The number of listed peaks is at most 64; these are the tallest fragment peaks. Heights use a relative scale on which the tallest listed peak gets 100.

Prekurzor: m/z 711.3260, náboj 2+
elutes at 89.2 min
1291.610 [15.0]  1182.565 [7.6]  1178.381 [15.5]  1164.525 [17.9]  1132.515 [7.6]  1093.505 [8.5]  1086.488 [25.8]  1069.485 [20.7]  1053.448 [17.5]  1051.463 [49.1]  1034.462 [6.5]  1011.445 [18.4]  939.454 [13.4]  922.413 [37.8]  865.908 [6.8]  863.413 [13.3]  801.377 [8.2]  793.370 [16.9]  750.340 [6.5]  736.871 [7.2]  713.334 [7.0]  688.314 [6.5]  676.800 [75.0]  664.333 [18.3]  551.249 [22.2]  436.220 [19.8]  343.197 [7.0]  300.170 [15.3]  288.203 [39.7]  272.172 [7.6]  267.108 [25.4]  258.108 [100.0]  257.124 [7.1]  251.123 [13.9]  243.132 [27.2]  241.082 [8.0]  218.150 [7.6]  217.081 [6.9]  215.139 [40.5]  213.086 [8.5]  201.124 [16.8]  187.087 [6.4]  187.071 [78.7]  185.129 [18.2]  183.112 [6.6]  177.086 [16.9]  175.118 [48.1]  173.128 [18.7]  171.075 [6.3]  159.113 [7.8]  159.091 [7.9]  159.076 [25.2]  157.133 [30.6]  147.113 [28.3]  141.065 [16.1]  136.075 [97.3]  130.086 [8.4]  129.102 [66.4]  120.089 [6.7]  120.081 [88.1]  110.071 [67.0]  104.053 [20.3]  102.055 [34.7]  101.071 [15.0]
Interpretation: GEALEEELDSMAK, 0.99
Mods: none
Molecular formula: C58H96N14O25S
Calculated monoisotopic mass: 1420.6392 Da
Backbone bonds with an ion: 10 of 12
From protein: Programmed cell death protein 2 (PDCD2, Q16342)
Observed mass: 1420.637 Da
Ions assigned:
1291.610 [15.0] [?]  1182.565 [7.6] [?]  1178.381 [15.5] [?]  1164.525 [17.9] [?]  1132.515 [7.6] [?]  1093.505 [8.5] [?]  1086.488 [25.8] [?]  1069.485 [20.7] [?]  1053.448 [17.5] [?]  1051.463 [49.1] [y9]  1034.462 [6.5] [?]  1011.445 [18.4] [?]  939.454 [13.4] [?]  922.413 [37.8] [y8]  865.908 [6.8] [?]  863.413 [13.3] [?]  801.377 [8.2] [?]  793.370 [16.9] [y7]  750.340 [6.5] [?]  736.871 [7.2] [?]  713.334 [7.0] [?]  688.314 [6.5] [?]  676.800 [75.0] [?]  664.333 [18.3] [y6]  551.249 [22.2] [y5]  436.220 [19.8] [y4]  343.197 [7.0] [?]  300.170 [15.3] [?]  288.203 [39.7] [?]  272.172 [7.6] [?]  267.108 [25.4] [?]  258.108 [100.0] [b3]  257.124 [7.1] [?]  251.123 [13.9] [?]  243.132 [27.2] [?]  241.082 [8.0] [?]  218.150 [7.6] [y2]  217.081 [6.9] [?]  215.139 [40.5] [?]  213.086 [8.5] [?]  201.124 [16.8] [y2-NH3]  187.087 [6.4] [?]  187.071 [78.7] [b2]  185.129 [18.2] [?]  183.112 [6.6] [?]  177.086 [16.9] [?]  175.118 [48.1] [?]  173.128 [18.7] [?]  171.075 [6.3] [?]  159.113 [7.8] [?]  159.091 [7.9] [?]  159.076 [25.2] [a2]  157.133 [30.6] [?]  147.113 [28.3] [y1]  141.065 [16.1] [?]  136.075 [97.3] [?]  130.086 [8.4] [y1-NH3]  129.102 [66.4] [y1-H2O]  120.089 [6.7] [?]  120.081 [88.1] [?]  110.071 [67.0] [?]  104.053 [20.3] [imm M]  102.055 [34.7] [imm E]  101.071 [15.0] [?]

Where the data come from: The biological material was derived from Homo sapiens. For these spectra the fragmentation method was HCD.